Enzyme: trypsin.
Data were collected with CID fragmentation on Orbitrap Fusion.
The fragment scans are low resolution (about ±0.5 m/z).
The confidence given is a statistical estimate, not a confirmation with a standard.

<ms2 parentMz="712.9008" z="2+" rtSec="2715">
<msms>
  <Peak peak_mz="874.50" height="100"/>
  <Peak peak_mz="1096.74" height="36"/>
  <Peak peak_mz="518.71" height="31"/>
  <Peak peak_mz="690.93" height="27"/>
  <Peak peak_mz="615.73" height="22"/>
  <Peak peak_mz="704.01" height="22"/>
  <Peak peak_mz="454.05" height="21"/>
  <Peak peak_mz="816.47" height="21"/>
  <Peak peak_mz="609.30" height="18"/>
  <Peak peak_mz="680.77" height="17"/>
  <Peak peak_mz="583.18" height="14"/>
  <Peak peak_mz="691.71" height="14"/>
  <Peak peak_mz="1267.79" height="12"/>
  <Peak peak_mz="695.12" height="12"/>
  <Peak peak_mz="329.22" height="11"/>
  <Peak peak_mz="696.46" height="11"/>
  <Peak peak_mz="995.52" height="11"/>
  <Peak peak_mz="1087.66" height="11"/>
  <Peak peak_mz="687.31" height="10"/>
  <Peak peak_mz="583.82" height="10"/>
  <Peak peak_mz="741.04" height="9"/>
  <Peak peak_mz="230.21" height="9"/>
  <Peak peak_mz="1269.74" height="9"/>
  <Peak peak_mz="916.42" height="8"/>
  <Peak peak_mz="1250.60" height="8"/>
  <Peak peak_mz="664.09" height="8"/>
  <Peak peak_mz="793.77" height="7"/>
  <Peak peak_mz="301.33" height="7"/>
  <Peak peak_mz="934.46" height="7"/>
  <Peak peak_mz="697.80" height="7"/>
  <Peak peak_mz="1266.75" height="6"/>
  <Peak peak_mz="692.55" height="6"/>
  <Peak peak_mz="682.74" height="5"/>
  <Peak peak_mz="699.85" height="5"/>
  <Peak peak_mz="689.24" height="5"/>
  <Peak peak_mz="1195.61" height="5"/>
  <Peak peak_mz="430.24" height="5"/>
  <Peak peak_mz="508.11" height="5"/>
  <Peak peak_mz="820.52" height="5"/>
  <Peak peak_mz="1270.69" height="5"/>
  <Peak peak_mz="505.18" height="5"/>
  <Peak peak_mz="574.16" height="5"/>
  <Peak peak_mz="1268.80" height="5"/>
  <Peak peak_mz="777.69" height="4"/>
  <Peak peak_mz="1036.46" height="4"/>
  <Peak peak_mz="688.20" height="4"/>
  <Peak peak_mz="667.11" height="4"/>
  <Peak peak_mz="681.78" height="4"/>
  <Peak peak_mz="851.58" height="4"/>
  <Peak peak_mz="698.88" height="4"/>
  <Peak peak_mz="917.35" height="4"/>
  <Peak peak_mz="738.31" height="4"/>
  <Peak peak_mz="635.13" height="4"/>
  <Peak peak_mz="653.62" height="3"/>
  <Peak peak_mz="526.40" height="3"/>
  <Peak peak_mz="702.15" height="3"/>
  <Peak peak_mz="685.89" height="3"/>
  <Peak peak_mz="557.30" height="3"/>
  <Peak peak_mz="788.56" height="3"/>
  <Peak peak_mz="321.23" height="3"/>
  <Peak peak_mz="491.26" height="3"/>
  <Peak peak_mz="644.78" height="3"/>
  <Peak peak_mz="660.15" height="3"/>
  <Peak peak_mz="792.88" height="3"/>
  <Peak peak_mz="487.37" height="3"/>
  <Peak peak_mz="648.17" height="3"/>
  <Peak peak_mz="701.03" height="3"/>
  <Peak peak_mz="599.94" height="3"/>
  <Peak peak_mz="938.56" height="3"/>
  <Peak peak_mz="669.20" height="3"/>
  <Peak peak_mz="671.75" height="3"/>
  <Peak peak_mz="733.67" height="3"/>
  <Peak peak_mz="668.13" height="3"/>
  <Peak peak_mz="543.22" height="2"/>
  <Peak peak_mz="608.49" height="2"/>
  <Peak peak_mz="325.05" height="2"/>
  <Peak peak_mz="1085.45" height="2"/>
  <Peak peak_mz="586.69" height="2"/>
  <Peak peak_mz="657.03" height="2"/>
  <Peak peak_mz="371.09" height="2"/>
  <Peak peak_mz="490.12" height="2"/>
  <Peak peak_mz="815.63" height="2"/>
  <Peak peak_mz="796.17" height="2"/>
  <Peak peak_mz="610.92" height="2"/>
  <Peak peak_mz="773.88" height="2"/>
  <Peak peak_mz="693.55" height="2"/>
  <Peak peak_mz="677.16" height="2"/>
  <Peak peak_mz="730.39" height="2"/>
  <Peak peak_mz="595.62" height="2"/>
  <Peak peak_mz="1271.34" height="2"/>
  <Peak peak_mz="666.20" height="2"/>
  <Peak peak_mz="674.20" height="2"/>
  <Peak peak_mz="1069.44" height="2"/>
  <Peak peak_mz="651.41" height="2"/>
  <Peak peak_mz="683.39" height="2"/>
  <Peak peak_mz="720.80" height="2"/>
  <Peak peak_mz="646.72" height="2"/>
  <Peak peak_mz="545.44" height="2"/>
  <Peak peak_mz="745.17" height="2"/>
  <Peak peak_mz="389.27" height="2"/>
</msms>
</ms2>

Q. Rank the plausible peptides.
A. [TMT6plex]-VTGSLETK[Acetyl]YR
Reliability: 0.99
Other possibilities: nothing close

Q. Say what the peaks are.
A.
301.33 → a1
321.23 → y2-NH3
329.22 → b1
430.24 → b2
487.37 → b3
491.26 → y3-NH3
609.30 → y4
687.31 → b5
688.20 → b5 13C
704.01 → parent-H2O 2+
738.31 → y5
816.47 → b6
938.56 → y7
995.52 → y8
1087.66 → b8
1096.74 → y9
1250.60 → b9

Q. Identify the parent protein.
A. Non-selective voltage-gated ion channel VDAC1 (VDAC1, P21796), residues 54 to 63.

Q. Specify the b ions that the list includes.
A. b1, b2, b3, b5, b6, b8 and b9.

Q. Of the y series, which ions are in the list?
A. y4, y5, y7, y8 and y9.